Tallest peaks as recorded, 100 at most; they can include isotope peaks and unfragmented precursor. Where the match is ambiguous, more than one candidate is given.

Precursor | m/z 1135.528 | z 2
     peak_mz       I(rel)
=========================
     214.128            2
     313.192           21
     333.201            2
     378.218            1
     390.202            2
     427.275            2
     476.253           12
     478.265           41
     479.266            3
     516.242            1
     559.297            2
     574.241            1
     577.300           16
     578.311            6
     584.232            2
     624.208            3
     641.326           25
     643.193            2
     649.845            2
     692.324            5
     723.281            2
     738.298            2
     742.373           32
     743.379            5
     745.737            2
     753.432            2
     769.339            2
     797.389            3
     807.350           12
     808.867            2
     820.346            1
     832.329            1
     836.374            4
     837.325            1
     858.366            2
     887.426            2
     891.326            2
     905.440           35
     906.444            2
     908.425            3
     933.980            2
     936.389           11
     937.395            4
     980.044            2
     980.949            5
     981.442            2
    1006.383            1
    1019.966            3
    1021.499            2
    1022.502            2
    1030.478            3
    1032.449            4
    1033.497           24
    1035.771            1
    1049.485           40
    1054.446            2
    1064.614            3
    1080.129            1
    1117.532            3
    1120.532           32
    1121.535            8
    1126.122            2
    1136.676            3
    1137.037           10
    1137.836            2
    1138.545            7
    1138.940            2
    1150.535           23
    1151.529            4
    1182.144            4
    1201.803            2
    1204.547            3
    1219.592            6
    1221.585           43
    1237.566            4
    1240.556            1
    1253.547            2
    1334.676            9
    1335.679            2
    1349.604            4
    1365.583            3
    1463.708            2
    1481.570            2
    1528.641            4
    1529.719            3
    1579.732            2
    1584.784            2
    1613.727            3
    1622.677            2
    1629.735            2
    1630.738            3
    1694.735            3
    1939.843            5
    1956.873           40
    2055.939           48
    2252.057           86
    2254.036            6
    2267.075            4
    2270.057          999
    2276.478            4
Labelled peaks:
| m/z | ion |
|---|---|
| 478.27 | y(4) |
| 641.33 | y(5) |
| 742.37 | y(6) |
| 905.44 | y(7) |
| 1033.50 | y(8) |
| 1120.53 | y(9) |
| 1221.59 | y(10) |
| 1334.68 | y(11) |
| 1463.71 | y(12) |
| 313.19 | b(3) |
| 476.25 | b(4) |
| 577.30 | b(5) |
| 692.32 | b(6) |
| 807.35 | b(7) |
| 936.39 | b(8) |
| 1049.49 | b(9) |
| 1150.54 | b(10) |
| 1237.57 | b(11) |
| 1629.74 | b(14) |
| 887.43 | y(7)-H2O |
| 1204.55 | y(10)-NH3 |
| 1939.84 | y(16)-H2O |
| 1019.97 | y(17)-H2O^2 |
| 559.30 | b(5)-H2O |
| 1032.45 | b(9)-NH3 |
| 2270.06 | parent |
| 479.27 | y(4) iso1 |
| 743.38 | y(6) iso1 |
| 906.44 | y(7) iso1 |
| 937.40 | b(8) iso1 |
| 1121.54 | y(9) iso1 |
| 1151.53 | b(10) iso1 |
| 1335.68 | y(11) iso1 |
| 1630.74 | b(14) iso1 |
Putative peptide: NVVYTDDEITSQYTYTTTR (0.99)
Modified residues: none | Chemical formula: C98H148N24O38 | Bond coverage: 13 of 18 | Stretches of unproven order: N1-V3, T16-R19

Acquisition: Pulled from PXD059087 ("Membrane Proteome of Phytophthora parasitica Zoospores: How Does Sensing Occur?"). Sample species: Phytophthora nicotianae. Experimental condition: material: zoospore flagella membrane fraction; time: zoospore stage; medium: V8 liquid medium, then 2% water agar for 7 days, zoospores released in water; extract: membrane-enriched (Mem-PER), SDS-PAGE gel band in-gel tryptic digest. The proteins were cleaved with trypsin. The instrument used was timsTOF Pro.